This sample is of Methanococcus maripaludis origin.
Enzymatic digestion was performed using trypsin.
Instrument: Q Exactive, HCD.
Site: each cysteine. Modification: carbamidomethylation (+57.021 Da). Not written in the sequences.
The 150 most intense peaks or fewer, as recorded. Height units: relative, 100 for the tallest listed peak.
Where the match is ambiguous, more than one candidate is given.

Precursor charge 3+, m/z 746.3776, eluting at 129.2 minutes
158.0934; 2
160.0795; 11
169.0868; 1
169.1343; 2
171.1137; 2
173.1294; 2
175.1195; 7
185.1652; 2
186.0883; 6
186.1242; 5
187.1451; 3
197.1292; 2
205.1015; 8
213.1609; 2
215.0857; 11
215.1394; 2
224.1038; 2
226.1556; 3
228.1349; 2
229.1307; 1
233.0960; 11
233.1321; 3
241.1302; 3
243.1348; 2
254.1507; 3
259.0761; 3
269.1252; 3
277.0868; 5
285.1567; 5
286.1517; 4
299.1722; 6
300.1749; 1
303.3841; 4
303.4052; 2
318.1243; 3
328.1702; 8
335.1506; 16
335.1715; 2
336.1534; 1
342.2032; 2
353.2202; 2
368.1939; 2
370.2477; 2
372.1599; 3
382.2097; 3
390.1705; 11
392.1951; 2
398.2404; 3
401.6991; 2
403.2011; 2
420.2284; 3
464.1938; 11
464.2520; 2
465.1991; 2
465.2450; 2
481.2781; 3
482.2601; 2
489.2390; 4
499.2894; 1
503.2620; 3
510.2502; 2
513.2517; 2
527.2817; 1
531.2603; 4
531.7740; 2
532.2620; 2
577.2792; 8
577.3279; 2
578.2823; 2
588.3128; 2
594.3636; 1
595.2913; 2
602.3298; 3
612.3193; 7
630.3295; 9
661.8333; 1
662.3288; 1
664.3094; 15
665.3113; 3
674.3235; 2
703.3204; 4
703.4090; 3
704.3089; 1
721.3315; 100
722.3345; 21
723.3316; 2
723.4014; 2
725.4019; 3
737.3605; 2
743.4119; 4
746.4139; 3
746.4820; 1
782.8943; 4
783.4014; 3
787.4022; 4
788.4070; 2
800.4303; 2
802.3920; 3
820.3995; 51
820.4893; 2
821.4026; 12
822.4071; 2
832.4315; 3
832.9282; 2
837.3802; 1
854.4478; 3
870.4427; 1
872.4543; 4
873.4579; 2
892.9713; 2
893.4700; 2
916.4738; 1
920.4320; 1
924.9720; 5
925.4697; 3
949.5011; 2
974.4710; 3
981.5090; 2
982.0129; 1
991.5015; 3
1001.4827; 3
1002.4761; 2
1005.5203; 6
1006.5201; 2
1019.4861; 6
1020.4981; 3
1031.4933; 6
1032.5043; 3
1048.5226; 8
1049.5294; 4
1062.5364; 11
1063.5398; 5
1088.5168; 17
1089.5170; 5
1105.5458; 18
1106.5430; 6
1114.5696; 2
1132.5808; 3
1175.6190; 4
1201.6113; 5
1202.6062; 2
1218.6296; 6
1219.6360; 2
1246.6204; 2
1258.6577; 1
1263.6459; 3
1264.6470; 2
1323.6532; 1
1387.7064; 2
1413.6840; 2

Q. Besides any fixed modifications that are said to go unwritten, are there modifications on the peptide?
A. Yes, the peptide has oxidation on M9 and carbamylation on K13.

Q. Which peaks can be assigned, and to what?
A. 158.0934: y1-NH3, 171.1137: internal-IG, 175.1195: y1, 185.1652: internal-VL-CO, 186.0883: internal-GQ, 187.1451: internal-TI-CO, 197.1292: internal-TI-H2O, 205.1015: a2, 213.1609: internal-VL, 215.0857: b2-H2O, 215.1394: internal-TI, 228.1349: internal-QV, 229.1307: internal-GK[Carbamyl], 233.0960: b2, 243.1348: internal-LE, 259.0761: internal-EM[Oxidation]-H2O, 277.0868: internal-EM[Oxidation], 285.1567: internal-GQV, 286.1517: internal-GGK[Carbamyl], 299.1722: internal-IGQ, 300.1749: internal-IGQ isotope, 318.1243: y2-NH3, 328.1702: b3-H2O, 335.1506: y2, 336.1534: y2 isotope, 342.2032: internal-VLE, 372.1599: internal-LEM[Oxidation]-H2O, 390.1705: internal-LEM[Oxidation], 398.2404: internal-IGQV, 401.6991: y7-H2O++, 403.2011: b4, 464.1938: y3, 465.1991: y3 isotope, 489.2390: internal-VLEM[Oxidation], 503.2620: a5, 513.2517: b5-H2O, 531.2603: b5, 532.2620: b5 isotope, 577.2792: y4, 578.2823: y4 isotope, 612.3193: b6-H2O, 630.3295: b6, 664.3094: y5, 665.3113: y5 isotope, 703.3204: y6-H2O, 704.3089: y6-NH3, 721.3315: y6, 722.3345: y6 isotope, 723.3316: y6 2nd isotope, 725.4019: b7-H2O, 743.4119: b7, 787.4022: b15++, 802.3920: y7-H2O, 820.3995: y7, 821.4026: y7 isotope, 822.4071: y7 2nd isotope, 854.4478: b8-H2O, 872.4543: b8, 873.4579: b8 isotope, 974.4710: y8-NH3, 991.5015: y8, 1001.4827: b9-H2O, 1019.4861: b9, 1020.4981: b9 isotope, 1031.4933: y9-NH3, 1032.5043: y9-NH3 isotope, 1048.5226: y9, 1049.5294: y9 isotope, 1088.5168: y10-NH3, 1089.5170: y10-NH3 isotope, 1105.5458: y10, 1106.5430: y10 isotope, 1114.5696: b10-H2O, 1132.5808: b10, 1201.6113: y11-NH3, 1202.6062: y11-NH3 isotope, 1218.6296: y11, 1219.6360: y11 isotope, 1246.6204: b12

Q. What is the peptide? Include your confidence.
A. MTIGQVLEM[Oxidation]IGGK[Carbamyl]VGSLECR (prob. 90%)

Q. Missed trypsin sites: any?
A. None were missed.

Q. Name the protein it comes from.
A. DNA-directed RNA polymerase subunit beta (rpoB_1, A0A2L1CBX1), residues 405 to 424 (not unique: other genes encoding it, 5).